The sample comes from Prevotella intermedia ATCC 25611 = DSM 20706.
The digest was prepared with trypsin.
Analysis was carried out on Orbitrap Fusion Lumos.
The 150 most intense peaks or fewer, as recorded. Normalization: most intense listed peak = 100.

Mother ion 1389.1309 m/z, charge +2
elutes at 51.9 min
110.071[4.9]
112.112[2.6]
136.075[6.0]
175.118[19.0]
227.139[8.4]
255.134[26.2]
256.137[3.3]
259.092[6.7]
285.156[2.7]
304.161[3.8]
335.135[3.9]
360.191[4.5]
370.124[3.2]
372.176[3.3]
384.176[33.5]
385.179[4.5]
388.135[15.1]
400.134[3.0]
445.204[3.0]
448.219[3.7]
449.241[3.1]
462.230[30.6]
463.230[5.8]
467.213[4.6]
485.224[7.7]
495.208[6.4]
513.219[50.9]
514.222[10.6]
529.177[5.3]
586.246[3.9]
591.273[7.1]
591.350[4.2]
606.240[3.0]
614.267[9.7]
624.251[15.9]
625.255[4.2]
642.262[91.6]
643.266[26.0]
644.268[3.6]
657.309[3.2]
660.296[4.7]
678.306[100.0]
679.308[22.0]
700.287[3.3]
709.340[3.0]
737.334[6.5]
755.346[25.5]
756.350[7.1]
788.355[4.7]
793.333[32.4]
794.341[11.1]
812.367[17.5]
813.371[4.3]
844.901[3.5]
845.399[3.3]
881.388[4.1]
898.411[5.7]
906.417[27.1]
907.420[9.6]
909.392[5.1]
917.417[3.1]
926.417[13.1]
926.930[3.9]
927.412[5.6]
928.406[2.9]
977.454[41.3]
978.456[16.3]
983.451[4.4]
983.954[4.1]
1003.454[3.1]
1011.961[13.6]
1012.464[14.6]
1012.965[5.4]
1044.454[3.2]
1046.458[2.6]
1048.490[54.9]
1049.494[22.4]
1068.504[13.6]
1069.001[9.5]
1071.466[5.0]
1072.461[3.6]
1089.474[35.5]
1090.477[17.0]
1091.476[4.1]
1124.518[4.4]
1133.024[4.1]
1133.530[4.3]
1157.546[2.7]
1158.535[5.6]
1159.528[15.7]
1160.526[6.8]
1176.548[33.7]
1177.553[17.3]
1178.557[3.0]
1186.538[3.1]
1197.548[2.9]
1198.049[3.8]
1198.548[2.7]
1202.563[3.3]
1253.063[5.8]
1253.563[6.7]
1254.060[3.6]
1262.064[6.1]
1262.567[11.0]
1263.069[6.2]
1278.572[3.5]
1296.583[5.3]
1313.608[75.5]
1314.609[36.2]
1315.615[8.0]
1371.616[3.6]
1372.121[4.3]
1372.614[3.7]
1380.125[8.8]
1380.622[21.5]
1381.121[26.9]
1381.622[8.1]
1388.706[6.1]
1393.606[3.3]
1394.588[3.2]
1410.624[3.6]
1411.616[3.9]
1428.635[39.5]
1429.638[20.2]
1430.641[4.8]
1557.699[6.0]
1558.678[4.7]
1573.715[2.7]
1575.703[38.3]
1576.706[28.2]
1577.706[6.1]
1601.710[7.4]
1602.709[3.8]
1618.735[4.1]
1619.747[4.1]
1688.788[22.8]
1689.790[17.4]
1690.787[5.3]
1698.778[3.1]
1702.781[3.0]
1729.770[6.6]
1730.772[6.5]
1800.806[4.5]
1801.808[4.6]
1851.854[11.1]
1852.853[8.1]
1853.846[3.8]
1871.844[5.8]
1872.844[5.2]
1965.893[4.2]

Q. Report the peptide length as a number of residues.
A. A total of 24 residues.

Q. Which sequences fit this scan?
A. (+26.02)-LDEEELGNYLFDHQAALDSEGTER
Estimated confidence: 0.90

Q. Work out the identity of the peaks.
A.
immonium H: 110.07
a1: 112.11
immonium Y: 136.08
y1: 175.12
a2: 227.14
b2: 255.13
b2 isotope: 256.14
int EE: 259.09
int LGN: 285.16
y2: 304.16
int GNY: 335.14
int EEE-H2O: 370.12
int EEL: 372.18
b3: 384.18
b3 isotope: 385.18
int EEE: 388.14
y4-NH3: 445.20
int LGNY: 448.22
y4: 462.23
y4 isotope: 463.23
a4: 485.22
b4-H2O: 495.21
b4: 513.22
b4 isotope: 514.22
y5: 591.27
a5: 614.27
b5-H2O: 624.25
b5-H2O isotope: 625.26
b5: 642.26
b5 isotope: 643.27
b5 2nd isotope: 644.27
y12²⁺: 657.31
y6-H2O: 660.30
y6: 678.31
y6 isotope: 679.31
b6-H2O: 737.33
b6: 755.35
b6 isotope: 756.35
y14²⁺: 788.36
y7: 793.33
y7 isotope: 794.34
b7: 812.37
b7 isotope: 813.37
y15²⁺: 844.90
y15²⁺ isotope: 845.40
a8: 898.41
y8: 906.42
y8 isotope: 907.42
b8-NH3: 909.39
y16-H2O²⁺: 917.42
b8: 926.42
b8 isotope: 927.41
y9: 977.45
y9 isotope: 978.46
y17²⁺: 983.45
y17²⁺ isotope: 983.95
y18-NH3²⁺: 1003.45
y18²⁺: 1011.96
y18²⁺ isotope: 1012.46
y18²⁺ 2nd isotope: 1012.97
y10: 1048.49
y10 isotope: 1049.49
y19²⁺: 1068.50
y19²⁺ isotope: 1069.00
b9-H2O: 1071.47
b9-H2O isotope: 1072.46
b9: 1089.47
b9 isotope: 1090.48
b9 2nd isotope: 1091.48
y20-NH3²⁺: 1124.52
y20²⁺: 1133.02
y20²⁺ isotope: 1133.53
y11-NH3: 1159.53
y11-NH3 isotope: 1160.53
y11: 1176.55
y11 isotope: 1177.55
y11 2nd isotope: 1178.56
y21²⁺: 1197.55
y21²⁺ isotope: 1198.05
y21²⁺ 2nd isotope: 1198.55
b10: 1202.56
y22-H2O²⁺: 1253.06
y22-H2O²⁺ isotope: 1253.56
y22-H2O²⁺ 2nd isotope: 1254.06
y22²⁺: 1262.06
y22²⁺ isotope: 1262.57
y22²⁺ 2nd isotope: 1263.07
y12-NH3: 1296.58
y12: 1313.61
y12 isotope: 1314.61
y12 2nd isotope: 1315.62
precursor-H2O²⁺: 1380.13
precursor-NH3²⁺: 1380.62
precursor-NH3²⁺ isotope: 1381.12
precursor-NH3²⁺ 2nd isotope: 1381.62
y13-H2O: 1410.62
y13-NH3: 1411.62
y13: 1428.64
y13 isotope: 1429.64
y13 2nd isotope: 1430.64
y14-H2O: 1557.70
y14-NH3: 1558.68
a13: 1573.72
y14: 1575.70
y14 isotope: 1576.71
y14 2nd isotope: 1577.71
b13: 1601.71
b13 isotope: 1602.71
y15: 1688.79
y15 isotope: 1689.79
y15 2nd isotope: 1690.79
b14: 1729.77
b14 isotope: 1730.77
b15: 1800.81
b15 isotope: 1801.81
y16: 1851.85
y16 isotope: 1852.85
y16 2nd isotope: 1853.85
b16: 1871.84
b16 isotope: 1872.84
y17: 1965.89

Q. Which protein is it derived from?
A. Uncharacterized protein (CTM59_12680, A0A2M8TI87), residues 38 to 61; it is shared, with other genes numbering 4.

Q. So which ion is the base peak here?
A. Peak at m/z 678.306, assigned y6: the last 6 residues (SEGTER), charge 1+.